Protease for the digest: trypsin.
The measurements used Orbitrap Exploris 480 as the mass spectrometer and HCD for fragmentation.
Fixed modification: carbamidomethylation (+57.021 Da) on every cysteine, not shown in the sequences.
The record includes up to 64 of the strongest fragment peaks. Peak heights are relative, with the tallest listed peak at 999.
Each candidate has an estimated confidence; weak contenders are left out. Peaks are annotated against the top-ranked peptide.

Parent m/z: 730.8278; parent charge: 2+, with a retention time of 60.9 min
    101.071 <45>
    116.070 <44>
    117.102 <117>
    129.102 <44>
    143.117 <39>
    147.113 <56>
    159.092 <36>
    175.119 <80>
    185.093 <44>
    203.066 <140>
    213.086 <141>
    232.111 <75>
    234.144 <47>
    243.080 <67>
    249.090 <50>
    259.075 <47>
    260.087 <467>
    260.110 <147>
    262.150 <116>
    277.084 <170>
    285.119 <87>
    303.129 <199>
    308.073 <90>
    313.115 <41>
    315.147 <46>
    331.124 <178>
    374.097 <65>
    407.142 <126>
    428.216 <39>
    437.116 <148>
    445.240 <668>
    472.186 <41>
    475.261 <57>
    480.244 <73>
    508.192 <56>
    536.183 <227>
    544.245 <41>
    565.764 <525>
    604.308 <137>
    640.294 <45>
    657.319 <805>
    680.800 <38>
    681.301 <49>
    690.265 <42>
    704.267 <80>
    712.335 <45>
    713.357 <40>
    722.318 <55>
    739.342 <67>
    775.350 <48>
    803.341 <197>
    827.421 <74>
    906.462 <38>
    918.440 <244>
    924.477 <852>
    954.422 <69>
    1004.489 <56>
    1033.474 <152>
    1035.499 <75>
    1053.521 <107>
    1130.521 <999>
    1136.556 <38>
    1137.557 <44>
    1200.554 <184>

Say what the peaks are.
175.119 -> y1 | 262.150 -> y2 | 475.261 -> y4 | 604.308 -> y5 | 918.440 -> y7 | 1033.474 -> y8 | 1130.521 -> y9 | 565.764 -> y9^2 | 203.066 -> b2 | 260.087 -> b3 | 331.124 -> b4 | 313.115 -> b4-H2O | 303.129 -> a4 | 101.071 -> Q immonium | 159.092 -> W immonium

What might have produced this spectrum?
{"SDGAPDWQENVSR": "secure, 99%"}
Apparently also in the isolation window: VCM[+15.9949]EPGIPDPNSK (2+, m/z 730.33): 147.113 -> y1 | 234.144 -> y2 | 407.142 -> b3 | 445.240 -> y4 | 536.183 -> b4 | 657.319 -> y6 | 803.341 -> b7 | 827.421 -> y8 | 924.477 -> y9 | 1053.521 -> y10 | 1200.554 -> y11